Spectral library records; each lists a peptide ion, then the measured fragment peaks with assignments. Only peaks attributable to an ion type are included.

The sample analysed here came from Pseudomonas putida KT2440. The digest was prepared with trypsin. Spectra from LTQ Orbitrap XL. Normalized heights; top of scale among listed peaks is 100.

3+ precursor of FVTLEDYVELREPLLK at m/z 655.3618
- 147.112 : 10 = y1
- 187.144 : 31 = y3(2+)
- 215.139 : 13 = int TL
- 219.149 : 100 = a2
- 247.144 : 27 = b2
- 260.196 : 9 = y2
- 330.180 : 2 = b3-H2O
- 348.189 : 4 = b3
- 470.332 : 11 = y4
- 630.367 : 7 = y10(2+)
- 687.885 : 10 = y11(2+)
- 752.406 : 32 = y12(2+)
- 808.945 : 20 = y13(2+)
- 859.470 : 75 = y14(2+)
- 868.565 : 4 = y7
- 909.010 : 2 = y15(2+)
- 997.608 : 10 = y8
- 1096.676 : 7 = y9
Assignment confidence: confident, 98%

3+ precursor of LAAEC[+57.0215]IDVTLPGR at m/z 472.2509
- 102.055 : 6 = imm(E)
- 155.081 : 8 = int PG
- 157.133 : 14 = a2
- 165.100 : 11 = y3(2+)
- 175.119 : 38 = y1
- 185.128 : 17 = b2
- 201.123 : 10 = int VT
- 312.166 : 14 = y3-NH3
- 329.192 : 100 = y3
- 442.277 : 24 = y4
- 543.323 : 60 = y5
- 545.236 : 10 = b5
- 642.393 : 8 = y6
- 757.420 : 13 = y7
- 773.345 : 10 = b7
Assignment confidence: confident, 99%

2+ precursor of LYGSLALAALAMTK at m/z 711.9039
- 129.102 : 27 = y1-H2O
- 136.075 : 100 = imm(Y)
- 185.128 : 3 = int LA
- 248.160 : 4 = y2
- 249.159 : 95 = a2
- 277.154 : 32 = b2
- 334.176 : 7 = b3
- 379.201 : 8 = y3
- 450.238 : 3 = y4
- 634.357 : 19 = y6
- 705.393 : 29 = y7
- 818.479 : 29 = y8
- 889.518 : 43 = y9
- 1002.604 : 8 = y10
- 1146.653 : 54 = y12
Assignment confidence: confident, 99%

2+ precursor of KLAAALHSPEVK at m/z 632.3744
- 129.102 : 100 = y1-H2O
- 147.112 : 19 = y1
- 246.180 : 31 = y2
- 472.276 : 16 = y4
- 511.786 : 4 = y10(2+)
- 559.312 : 25 = y5
- 623.850 : 25 = parent-NH3(2+)
- 696.367 : 11 = y6
- 951.517 : 4 = y9
- 1022.555 : 37 = y10
- 1135.655 : 4 = y11
Assignment confidence: confident, 99%

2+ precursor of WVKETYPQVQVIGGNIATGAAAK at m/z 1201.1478
- 518.290 : 6 = y6
- 522.252 : 7 = int KETY
- 543.287 : 9 = b4
- 589.330 : 5 = y7
- 644.339 : 5 = b5
- 789.387 : 15 = b6-H2O
- 807.400 : 32 = b6
- 930.498 : 26 = y11
- 1043.583 : 13 = y12
- 1058.582 : 12 = y21(2+)
- 1142.655 : 9 = y13
- 1192.624 : 6 = parent-NH3(2+)
- 1270.706 : 10 = y14
- 1369.776 : 3 = y15
- 1471.806 : 2 = b12
- 1594.885 : 100 = y17
- 1757.961 : 18 = y18
- 1858.997 : 9 = y19
Assignment confidence: confident, 99%